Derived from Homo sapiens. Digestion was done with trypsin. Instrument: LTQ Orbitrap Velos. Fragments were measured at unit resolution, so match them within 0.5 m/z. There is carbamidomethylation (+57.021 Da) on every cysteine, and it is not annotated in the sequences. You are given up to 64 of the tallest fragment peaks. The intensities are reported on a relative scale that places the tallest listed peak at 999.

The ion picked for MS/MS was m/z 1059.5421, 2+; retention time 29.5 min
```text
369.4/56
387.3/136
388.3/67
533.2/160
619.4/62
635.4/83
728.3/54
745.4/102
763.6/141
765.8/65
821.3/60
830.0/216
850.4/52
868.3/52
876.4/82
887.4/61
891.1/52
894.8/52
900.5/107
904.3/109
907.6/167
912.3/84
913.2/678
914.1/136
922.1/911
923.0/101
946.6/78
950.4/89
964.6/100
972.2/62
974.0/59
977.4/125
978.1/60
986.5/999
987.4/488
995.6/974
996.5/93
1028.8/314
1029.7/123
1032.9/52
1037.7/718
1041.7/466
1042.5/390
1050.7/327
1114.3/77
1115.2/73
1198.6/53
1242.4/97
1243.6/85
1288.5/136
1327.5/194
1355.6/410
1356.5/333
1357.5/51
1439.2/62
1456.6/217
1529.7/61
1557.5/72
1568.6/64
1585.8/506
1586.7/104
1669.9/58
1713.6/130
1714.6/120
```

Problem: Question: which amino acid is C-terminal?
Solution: Lysine [K].

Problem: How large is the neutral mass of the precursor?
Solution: Subtract 1.00728 from the m/z and multiply the result by 2: 2117.070 Da.

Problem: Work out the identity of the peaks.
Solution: {"y4+": 533.2, "y7+": 876.4, "y10+": 1288.5, "y12+": 1529.7, "b8+": 986.5, "b10+": 1242.4, "b11+": 1355.6, "b12+": 1456.6, "b13+": 1585.8, "b14+": 1713.6, "b15++": 922.1, "y6-H2O+": 745.4, "b13-NH3+": 1568.6, "a11+": 1327.5, "y13++ or b7+": 830.0, "prec-H2O++": 1050.7, "b8+ isotope": 987.4, "b11+ isotope": 1356.5, "b13+ isotope": 1586.7, "b14+ isotope": 1714.6}

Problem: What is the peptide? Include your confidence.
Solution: {"TTQEEQLRQQITEKEEK": "99%"}